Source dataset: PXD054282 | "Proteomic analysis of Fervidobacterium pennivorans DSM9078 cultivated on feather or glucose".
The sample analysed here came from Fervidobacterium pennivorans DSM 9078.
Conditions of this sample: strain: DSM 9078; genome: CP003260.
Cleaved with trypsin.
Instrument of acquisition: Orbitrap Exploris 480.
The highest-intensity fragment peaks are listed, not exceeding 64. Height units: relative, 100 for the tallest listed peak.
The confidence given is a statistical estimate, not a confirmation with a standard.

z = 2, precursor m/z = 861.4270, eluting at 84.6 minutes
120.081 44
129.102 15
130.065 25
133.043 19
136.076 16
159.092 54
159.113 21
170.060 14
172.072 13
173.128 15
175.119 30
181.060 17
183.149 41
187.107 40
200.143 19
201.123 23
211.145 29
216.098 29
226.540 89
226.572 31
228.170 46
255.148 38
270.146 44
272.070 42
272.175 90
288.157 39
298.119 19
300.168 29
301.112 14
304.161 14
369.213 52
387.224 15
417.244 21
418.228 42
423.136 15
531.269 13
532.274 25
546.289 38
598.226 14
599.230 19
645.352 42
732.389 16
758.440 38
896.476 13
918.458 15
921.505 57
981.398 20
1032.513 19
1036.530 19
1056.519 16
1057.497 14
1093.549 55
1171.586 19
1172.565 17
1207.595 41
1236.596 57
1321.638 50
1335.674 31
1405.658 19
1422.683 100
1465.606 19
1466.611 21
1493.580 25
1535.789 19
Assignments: Imm-Y at 136.076; Imm-W at 159.092; y1 at 175.119; a2 at 272.175; b2 at 300.168; y2 at 304.161; y3 at 417.244; y4 at 546.289; y5 at 645.352; y6 at 758.440; y7 at 921.505; y8 at 1036.530; y9 at 1093.549; y10 at 1207.595; y11 at 1321.638; y12-NH3 at 1405.658; y12 at 1422.683
Peptide matches:
1. WLTNNGDYLVELER, 99%
Precursor mass error: -1.5 ppm | Cleavages seen: 12 of 13 | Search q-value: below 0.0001 | Source protein: PLP-dependent enzyme possibly involved in cell wall biogenesis (Ferpe_0116, H9U9T3) | Residues: 27-40 | Protein's organism: Fervidobacterium pennivorans | Neutral mass: 1720.839 Da | Residues the ladder does not order: W1-L2